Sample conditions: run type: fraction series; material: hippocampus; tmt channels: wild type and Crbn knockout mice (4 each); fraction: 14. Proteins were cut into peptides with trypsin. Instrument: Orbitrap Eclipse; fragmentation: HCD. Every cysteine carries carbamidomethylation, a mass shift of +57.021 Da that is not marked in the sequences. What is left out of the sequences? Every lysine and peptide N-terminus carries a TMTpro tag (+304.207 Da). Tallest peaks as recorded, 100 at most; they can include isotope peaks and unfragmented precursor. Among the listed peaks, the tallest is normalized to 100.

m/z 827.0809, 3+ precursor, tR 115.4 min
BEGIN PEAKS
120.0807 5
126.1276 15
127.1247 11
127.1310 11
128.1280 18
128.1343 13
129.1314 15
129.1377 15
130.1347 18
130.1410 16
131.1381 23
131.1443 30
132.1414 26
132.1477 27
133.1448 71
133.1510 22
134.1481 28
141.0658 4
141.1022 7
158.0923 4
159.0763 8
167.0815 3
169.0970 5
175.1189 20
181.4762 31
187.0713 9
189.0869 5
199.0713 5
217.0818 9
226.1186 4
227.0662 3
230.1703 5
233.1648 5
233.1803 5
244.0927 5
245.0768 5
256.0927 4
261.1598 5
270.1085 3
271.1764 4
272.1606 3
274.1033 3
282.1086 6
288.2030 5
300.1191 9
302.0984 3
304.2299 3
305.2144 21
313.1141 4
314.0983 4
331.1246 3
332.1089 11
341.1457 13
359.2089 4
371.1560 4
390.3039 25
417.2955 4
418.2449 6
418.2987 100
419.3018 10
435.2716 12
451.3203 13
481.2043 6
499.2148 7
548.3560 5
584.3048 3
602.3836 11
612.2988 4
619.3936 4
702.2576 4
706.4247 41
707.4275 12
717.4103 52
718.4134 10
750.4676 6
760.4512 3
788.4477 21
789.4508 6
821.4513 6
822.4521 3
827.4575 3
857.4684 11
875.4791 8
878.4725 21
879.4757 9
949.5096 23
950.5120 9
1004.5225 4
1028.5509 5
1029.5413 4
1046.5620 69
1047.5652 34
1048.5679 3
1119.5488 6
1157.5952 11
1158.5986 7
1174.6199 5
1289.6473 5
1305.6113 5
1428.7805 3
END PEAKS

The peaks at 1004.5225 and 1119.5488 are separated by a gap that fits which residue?
The spacing comes out at 115.0263. That corresponds to aspartate (D), residue mass 115.0269.

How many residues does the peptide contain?
The peptide is 21 residues long.

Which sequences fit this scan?
LPSDASEDADQPAGDSAIFLR
Probability correct: 99%

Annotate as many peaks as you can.
y1	175.1189
y2	288.2030
y3	435.2716
y4	548.3560
y5	619.3936
y6	706.4247
y7	821.4513
y8	878.4725
y9	949.5096
y10	1046.5620
y11	1174.6199
y12	1289.6473
b1	418.2987
b3	602.3836
b4	717.4103
b5	788.4477
b6	875.4791
b7	1004.5225
b8	1119.5488
b10	1305.6113
y1-NH3	158.0923
y2-NH3	271.1764
y3-NH3	418.2449
y10-H2O	1028.5509
y10-NH3	1029.5413
y11-NH3	1157.5952
b6-H2O	857.4684
a1	390.3039
a5	760.4512
int AS-H2O	141.0658
int PA-CO	141.1022
int AS	159.0763
int PA	169.0970
int DA	187.0713
int SE-CO	189.0869
int SE-H2O	199.0713
int SE	217.0818
int QP	226.1186
int ED-H2O	227.0662
int IF-CO	233.1648
int DQ	244.0927
int ED	245.0768
int SDA-H2O	256.0927
int IF	261.1598
int SAI	272.1606
int SDA	274.1033
int PSD-H2O	282.1086
int PSD	300.1191
int DAD	302.0984
int SED-H2O	314.0983
int AGDS	331.1246
int SED	332.1089
int DQP	341.1457
int PSDA	371.1560
int PAGDSA	499.2148
F immonium	120.0807
whole tag	305.2144
tag reporter	126.1276
tag reporter	127.1247
tag reporter	127.1310
tag reporter	128.1280
tag reporter	128.1343
tag reporter	129.1314
tag reporter	129.1377
tag reporter	130.1347
tag reporter	130.1410
tag reporter	131.1381
tag reporter	131.1443
tag reporter	132.1414
tag reporter	132.1477
tag reporter	133.1448
tag reporter	133.1510
tag reporter	134.1481
b1 M+1	419.3018
y6 M+1	707.4275
b4 M+1	718.4134
b5 M+1	789.4508
y7 M+1	822.4521
y8 M+1	879.4757
y9 M+1	950.5120
y10 M+1	1047.5652
y10 M+2	1048.5679
y11-NH3 M+1	1158.5986